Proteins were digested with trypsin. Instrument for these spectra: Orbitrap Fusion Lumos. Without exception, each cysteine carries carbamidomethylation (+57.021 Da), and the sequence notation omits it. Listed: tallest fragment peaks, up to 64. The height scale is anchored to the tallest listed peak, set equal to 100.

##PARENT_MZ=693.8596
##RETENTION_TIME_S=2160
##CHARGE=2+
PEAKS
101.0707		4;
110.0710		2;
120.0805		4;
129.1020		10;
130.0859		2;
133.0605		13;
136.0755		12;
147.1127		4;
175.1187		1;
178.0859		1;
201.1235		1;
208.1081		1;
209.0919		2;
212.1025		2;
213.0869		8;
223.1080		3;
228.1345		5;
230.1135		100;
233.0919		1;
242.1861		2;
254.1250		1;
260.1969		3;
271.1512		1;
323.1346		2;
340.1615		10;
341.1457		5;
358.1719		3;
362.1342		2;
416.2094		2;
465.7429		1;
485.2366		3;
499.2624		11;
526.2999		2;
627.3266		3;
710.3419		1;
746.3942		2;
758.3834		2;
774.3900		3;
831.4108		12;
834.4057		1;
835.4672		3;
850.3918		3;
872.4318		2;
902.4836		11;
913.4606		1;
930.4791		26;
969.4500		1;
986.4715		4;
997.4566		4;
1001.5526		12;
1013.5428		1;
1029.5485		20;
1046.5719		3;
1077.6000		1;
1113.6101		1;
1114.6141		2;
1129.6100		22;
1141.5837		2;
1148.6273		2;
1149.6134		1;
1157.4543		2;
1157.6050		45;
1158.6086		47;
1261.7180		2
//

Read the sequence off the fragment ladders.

The 2+ precursor ion, m/z 693.8596, has neutral mass 1385.705 Da.

Reading the y ions from the C-terminus, with water plus a proton (19.018) as the start:
y1 133.0605: +114.0427 = N
y2 230.1135: +97.0530 = P
y3 358.1719: +128.0584 = Q
Remainder from the last y ion to MH+: 1028.54 = a gap that this step does not resolve

b fragments, read from the N-terminus, starting with one proton (1.007):
b2 271.1512: +270.1439 = maybe N + R; order not shown
b4 499.2624: +228.1112 = maybe D + L/I, or E + V, or M + P; order not shown
b5 627.3266: +128.0642 = Q
b6 774.3900: +147.0634 = F
b7 831.4108: +57.0208 = G
b8 930.4791: +99.0683 = V
b9 1029.5485: +99.0694 = V
b10 1157.6050: +128.0565 = Q
Remainder from the last b ion to MH+ minus water: 211.10 = maybe N + P; order not shown

Putting the steps together: (270.1439 Da)(228.1112 Da)QFGVVQPN. This is not a full sequence.

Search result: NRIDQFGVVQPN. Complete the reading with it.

The gap of 270.1439 is NR, calculated 270.144.
The gap of 228.1112 is ID, calculated 228.111.
Its calculated mass is 1385.705 Da, and the precursor gives 1385.705.

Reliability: 0.99
What each peak is:
101.0707 → immonium Q
120.0805 → immonium F
133.0605 → y1+
212.1025 → y2-H2O+
213.0869 → y2-NH3+
228.1345 → int VQ
230.1135 → y2+
254.1250 → b2-NH3+
271.1512 → b2+
340.1615 → y3-H2O+
341.1457 → y3-NH3+
358.1719 → y3+
416.2094 → b7++
465.7429 → b8++
499.2624 → b4+
627.3266 → b5+
746.3942 → a6+
774.3900 → b6+
831.4108 → b7+
902.4836 → a8+
913.4606 → b8-NH3+
930.4791 → b8+
1001.5526 → a9+
1029.5485 → b9+
1129.6100 → a10+
1157.6050 → b10+
1158.6086 → b10+ 13C